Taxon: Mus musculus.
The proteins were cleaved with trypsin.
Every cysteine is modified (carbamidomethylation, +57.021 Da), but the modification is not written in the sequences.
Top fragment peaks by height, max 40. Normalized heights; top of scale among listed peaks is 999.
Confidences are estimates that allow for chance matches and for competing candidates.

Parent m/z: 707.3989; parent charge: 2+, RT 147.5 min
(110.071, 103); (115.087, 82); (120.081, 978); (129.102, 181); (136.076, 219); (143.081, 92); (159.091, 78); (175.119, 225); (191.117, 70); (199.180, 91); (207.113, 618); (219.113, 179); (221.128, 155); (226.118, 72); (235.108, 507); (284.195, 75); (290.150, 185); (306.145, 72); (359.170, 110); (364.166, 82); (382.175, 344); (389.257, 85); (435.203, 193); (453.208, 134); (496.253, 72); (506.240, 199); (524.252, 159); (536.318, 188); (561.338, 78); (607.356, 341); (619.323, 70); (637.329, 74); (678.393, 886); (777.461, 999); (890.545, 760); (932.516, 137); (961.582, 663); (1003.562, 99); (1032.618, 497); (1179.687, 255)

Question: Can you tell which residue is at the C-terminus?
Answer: Arginine (R)

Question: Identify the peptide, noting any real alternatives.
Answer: SFFAALVAAFTLR - 0.99

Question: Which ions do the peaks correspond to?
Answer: 777.461 [y7] | 120.081 [immonium F] | 678.393 [y6] | 890.545 [y8] | 961.582 [y9] | 207.113 [a2] | 235.108 [b2] | 1032.618 [y10] | 382.175 [b3] | 607.356 [y5] | 1179.687 [y11] | 175.119 [y1] | 506.240 [b5-18] | 435.203 [b4-18] | 536.318 [y4] | 290.150 [internal-FAA] | 219.113 [internal-FA] | 524.252 [b5] | 453.208 [b4] | 143.081 [internal-AA] | 115.087 [internal-AA-28] | 364.166 [b3-18] | 284.195 [internal-ALV] | 637.329 [b6] | 496.253 [a5] | 191.117 [internal-FA-28] | 619.323 [b6-18]

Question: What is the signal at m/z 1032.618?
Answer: Peak at m/z 1032.618, assigned y10: the last 10 residues (AALVAAFTLR), charge 1+.

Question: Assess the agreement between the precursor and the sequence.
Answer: m/z calculated: 707.3981. Resulting error: +1.1 ppm.

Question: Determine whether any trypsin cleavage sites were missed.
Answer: Zero.